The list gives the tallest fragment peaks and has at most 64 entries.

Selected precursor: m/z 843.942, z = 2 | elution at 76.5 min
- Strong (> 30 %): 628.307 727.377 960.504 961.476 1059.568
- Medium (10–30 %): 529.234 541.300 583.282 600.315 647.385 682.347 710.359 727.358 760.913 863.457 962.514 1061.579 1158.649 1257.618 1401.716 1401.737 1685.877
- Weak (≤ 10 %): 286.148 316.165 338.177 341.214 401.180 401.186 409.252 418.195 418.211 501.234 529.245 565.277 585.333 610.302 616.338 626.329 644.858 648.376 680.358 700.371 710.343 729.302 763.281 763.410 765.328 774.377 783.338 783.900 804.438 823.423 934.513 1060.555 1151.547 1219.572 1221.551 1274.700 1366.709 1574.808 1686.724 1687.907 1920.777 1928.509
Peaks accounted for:
y2 +YR 338.177
y5 +PLV 647.385
y7 +TD 863.457
y8 +P 960.504
y9 +V 1059.568
y10 +V 1158.649
y12 +DQ 1401.737
b3 +VWD 401.180
b4 +Q 529.245
b5 +V 628.307
b6 +V 727.377
b5-H2O 610.302
b6-NH3 710.343
a5 600.315
Candidate: VWDQVVPTDPLVYR 99%
Modifications: none; Formula: C79H119N19O22; Bonds covered: 8 of 13; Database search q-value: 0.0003; Precursor neutral mass: 1685.869 Da; Order taken from the database: V1-W2, T8-D9, P10-V12, Y13-R14

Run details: Protease used: trypsin. Tandem mass spectra were obtained on timsTOF Pro.